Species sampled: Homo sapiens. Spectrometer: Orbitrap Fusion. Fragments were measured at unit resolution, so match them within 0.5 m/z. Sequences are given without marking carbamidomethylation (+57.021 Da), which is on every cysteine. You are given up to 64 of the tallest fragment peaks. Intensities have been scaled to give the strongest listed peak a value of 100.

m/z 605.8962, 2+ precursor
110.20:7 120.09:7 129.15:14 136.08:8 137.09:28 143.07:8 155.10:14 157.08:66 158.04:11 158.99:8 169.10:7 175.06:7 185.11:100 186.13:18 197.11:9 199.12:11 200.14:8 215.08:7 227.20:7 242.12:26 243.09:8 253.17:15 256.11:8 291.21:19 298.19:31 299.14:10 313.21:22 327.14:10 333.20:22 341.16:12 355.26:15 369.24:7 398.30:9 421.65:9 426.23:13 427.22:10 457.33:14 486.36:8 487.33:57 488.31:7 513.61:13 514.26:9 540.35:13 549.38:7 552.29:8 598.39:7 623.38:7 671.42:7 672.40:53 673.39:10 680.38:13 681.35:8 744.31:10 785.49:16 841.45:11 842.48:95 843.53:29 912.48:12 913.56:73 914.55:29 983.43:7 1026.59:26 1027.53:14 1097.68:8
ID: LALAGIGQPVK[+8.0142]K[+8.0142]
Estimated confidence: 99%
Other possibilities: none in contention
Modified residues: a heavy SILAC label on K11 and a heavy SILAC label on K12
Elemental formula: C43[13C]12H99N11[15N]4O14
Calculated mass: 1209.7780 Da
Mass error: -0.1 ppm
Cleavages seen: 9 of 11
Taxon: Homo sapiens
Stretches of unproven order: G7-Q8, P9-V10
Fragment matches: b2 185.11, y8 842.48, y9 913.56, a2 157.08, y4 487.33, y6 672.40, b3 298.19, y8+i 843.53, y9+i 914.55, y1-H2O 137.09, y10 1026.59, y2 291.21, y7 785.49, y10+i 1027.53, y9²⁺ 457.33, y1 155.10, b5 426.23, a4 341.16, y6+i 673.39, y10²⁺ 514.26, a5 398.30, y11 1097.68, y4+i 488.31, y11²⁺ 549.38, b4 369.24, y5-NH3 598.39